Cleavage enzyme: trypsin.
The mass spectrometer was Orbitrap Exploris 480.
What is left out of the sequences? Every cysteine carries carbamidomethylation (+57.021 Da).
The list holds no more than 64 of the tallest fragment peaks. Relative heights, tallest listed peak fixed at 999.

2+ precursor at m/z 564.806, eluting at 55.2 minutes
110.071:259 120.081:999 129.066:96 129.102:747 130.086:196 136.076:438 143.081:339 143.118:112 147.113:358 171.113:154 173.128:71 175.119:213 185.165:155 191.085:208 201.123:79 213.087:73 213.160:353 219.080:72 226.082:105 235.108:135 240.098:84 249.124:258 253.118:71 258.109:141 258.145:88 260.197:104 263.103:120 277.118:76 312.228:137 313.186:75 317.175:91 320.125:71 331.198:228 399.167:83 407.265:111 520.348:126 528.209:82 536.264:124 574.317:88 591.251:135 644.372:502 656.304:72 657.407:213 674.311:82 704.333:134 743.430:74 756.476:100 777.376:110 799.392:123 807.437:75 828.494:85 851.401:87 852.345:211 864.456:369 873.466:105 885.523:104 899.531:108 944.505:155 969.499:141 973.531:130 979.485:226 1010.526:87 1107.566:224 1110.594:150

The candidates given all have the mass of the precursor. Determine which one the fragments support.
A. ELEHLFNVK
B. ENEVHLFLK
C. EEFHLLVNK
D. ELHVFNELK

The answer is ENEVHLFLK, option B.

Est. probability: 0.99
Identified fragments: imm H (110.071); imm F (120.081); y(1)-H2O (129.102); y(1)-NH3 (130.086); y(1) (147.113); b(2)-H2O (226.082); y(2) (260.197); y(3) (407.265); y(4) (520.348); b(5)-H2O (591.251); y(5) (657.407); b(6)-H2O (704.333); y(6) (756.476); b(7)-H2O (851.401); y(7) (885.523)